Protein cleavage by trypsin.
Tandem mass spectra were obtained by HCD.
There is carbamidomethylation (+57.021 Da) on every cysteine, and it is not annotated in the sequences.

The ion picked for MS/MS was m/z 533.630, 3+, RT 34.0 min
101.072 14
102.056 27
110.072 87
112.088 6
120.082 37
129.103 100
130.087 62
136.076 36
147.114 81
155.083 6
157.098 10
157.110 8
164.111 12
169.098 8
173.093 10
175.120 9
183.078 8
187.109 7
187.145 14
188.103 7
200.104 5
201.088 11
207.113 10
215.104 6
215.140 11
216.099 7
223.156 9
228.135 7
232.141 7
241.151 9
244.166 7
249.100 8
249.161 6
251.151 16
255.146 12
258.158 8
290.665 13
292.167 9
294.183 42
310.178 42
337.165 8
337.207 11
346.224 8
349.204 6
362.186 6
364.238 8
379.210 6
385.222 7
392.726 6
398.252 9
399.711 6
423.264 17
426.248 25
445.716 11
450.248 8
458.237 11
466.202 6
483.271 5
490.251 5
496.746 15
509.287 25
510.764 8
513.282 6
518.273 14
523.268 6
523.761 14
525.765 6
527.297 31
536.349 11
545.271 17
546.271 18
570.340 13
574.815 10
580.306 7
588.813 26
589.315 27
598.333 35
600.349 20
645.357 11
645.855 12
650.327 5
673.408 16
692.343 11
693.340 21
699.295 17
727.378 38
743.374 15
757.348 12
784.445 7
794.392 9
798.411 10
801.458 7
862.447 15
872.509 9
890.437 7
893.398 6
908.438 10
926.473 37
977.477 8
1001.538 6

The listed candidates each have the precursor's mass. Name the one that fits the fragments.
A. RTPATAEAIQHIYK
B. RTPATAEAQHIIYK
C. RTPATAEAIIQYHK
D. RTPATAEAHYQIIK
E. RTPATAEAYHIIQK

Option: B; peptide: RTPATAEAQHIIYK. A count of matched b and y ions gives 15 for A, 19 for B, 11 for C, 12 for D and 11 for E.

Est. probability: 0.99
Labelled peaks: 147.114 [y1], 310.178 [y2], 423.264 [y3], 536.349 [y4], 673.408 [y5], 337.207 [y5++], 801.458 [y6], 872.509 [y7], 1001.538 [y8], 258.158 [b2], 426.248 [b4], 527.297 [b5], 598.333 [b6], 727.378 [b7], 798.411 [b8], 399.711 [b8++], 926.473 [b9], 588.813 [b11++], 645.357 [b12++], 129.103 [y1-H2O], 130.087 [y1-NH3], 292.167 [y2-H2O], 784.445 [y6-NH3], 392.726 [y6-NH3++], 509.287 [b5-H2O], 255.146 [b5-H2O++], 290.665 [b6-H2O++], 523.268 [b10-H2O++], 523.761 [b10-NH3++], 580.306 [b11-NH3++], 398.252 [a4], 570.340 [a6], 155.083 [int(AT-H2O)], 169.098 [int(PA)], 173.093 [int(AT)], 183.078 [int(AE-H2O)], 200.104 [int(AQ)], 201.088 [int(AE)], 223.156 [int(HI-CO)], 251.151 [int(HI)], 337.165 [int(AQH)], 364.238 [int(HII)], 379.210 [int(QHI)], 450.248 [int(AQHI)], 101.072 [immonium Q], 102.056 [immonium E], 110.072 [immonium H], 112.088 [immonium R-NH3], 136.076 [immonium Y], 589.315 [b11++ M+1], 645.855 [b12++ M+1]